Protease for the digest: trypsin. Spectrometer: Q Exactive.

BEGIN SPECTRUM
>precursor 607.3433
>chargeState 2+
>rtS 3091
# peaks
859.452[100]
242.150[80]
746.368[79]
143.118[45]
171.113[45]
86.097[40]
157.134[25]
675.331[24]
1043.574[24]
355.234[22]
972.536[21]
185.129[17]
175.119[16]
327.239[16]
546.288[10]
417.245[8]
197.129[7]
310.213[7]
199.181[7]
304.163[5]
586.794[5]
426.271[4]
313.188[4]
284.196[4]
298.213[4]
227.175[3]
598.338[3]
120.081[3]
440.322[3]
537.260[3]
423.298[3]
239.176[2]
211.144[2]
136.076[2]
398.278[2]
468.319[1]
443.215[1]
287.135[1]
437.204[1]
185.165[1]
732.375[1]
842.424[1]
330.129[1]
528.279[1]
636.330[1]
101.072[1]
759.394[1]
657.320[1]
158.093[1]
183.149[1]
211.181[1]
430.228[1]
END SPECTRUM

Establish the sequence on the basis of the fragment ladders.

Neutral precursor mass: 1212.672 Da, from m/z 607.3433 at charge 2+.

Here is the y series, read from the C-terminus and starting from water plus a proton (19.018):
y1 175.119: +156.101 = R
y2 304.163: +129.044 = E
y3 417.245: +113.082 = L/I
y4 546.288: +129.043 = E
y5 675.331: +129.043 = E
y6 746.368: +71.037 = A
y7 859.452: +113.084 = L/I
y8 972.536: +113.084 = L/I
y9 1043.574: +71.038 = A
Last y ion to whole peptide (MH+): 170.11 = a gap (could be A + V, or G + L/I, in either order)

The b series goes from the N-terminus, and its starting value is a proton (1.007):
b2 171.113: +170.106 = a gap (could be A + V, or G + L/I, in either order)
b3 242.150: +71.037 = A
b4 355.234: +113.084 = L/I
b5 468.319: +113.085 = L/I

These singly charged ions give only part of the sequence: [170.106]ALLAEELER. Any L could be I.

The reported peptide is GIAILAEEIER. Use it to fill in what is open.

GI accounts for the 170.106 gap (calc. 170.106).
Its calculated mass is 1212.671 Da, and the precursor gives 1212.672.

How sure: 99%
Marked peaks: 86.097: imm L/I | 143.118: a2 | 157.134: IA-CO internal | 158.093: y1-NH3 | 171.113: b2 | 175.119: y1 | 185.129: IA internal | 199.181: IL-CO internal | 227.175: IL internal | 242.150: b3 | 287.135: y2-NH3 | 298.213: IAI internal | 304.163: y2 | 327.239: a4 | 330.129: AEE internal | 355.234: b4 | 417.245: y3 | 430.228: y7²⁺ | 440.322: a5 | 443.215: LAEE internal | 468.319: b5 | 528.279: y4-H2O | 546.288: y4 | 598.338: parent-H2O²⁺ | 657.320: y5-H2O | 675.331: y5 | 746.368: y6 | 842.424: y7-NH3 | 859.452: y7 | 972.536: y8 | 1043.574: y9